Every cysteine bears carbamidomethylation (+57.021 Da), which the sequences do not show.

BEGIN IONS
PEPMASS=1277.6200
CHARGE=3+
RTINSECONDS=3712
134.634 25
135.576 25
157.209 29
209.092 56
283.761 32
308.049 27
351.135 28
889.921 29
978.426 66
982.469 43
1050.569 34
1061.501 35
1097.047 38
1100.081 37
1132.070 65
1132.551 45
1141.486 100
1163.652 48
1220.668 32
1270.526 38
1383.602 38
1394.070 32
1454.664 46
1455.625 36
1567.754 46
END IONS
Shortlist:
- STDRVLGAHILGPGAGEM(ox)VN(deam)EAALALEYGASCEDIAR (0.65)
- STDRVLGAHILGP(ox)GAGEMVN(deam)EAALALEYGASCEDIAR (0.10)
- none of these (0.25)
Measured neutral mass: 3829.838 Da
Assigned peaks, assuming the first: y_9 = 978.43; y_10 +Y = 1141.49; y_11 +E = 1270.53; y_12 +L = 1383.60; y_13 +A = 1454.66; y_14 +L = 1567.75; b_10 = 1050.57; b_11 +L = 1163.65; b_12 +G = 1220.67; b_21^2 = 1061.50; b_22^2 +A = 1097.05; b_23^2 +A = 1132.55

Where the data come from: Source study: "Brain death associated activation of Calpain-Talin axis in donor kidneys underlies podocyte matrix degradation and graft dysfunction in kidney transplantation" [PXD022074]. Source organism: Homo sapiens. Sample details: run type: fraction series; material: kidney cortex biopsy, pooled; fraction: gel slice 13. Proteins were digested with trypsin. Spectra were acquired on Q Exactive HF.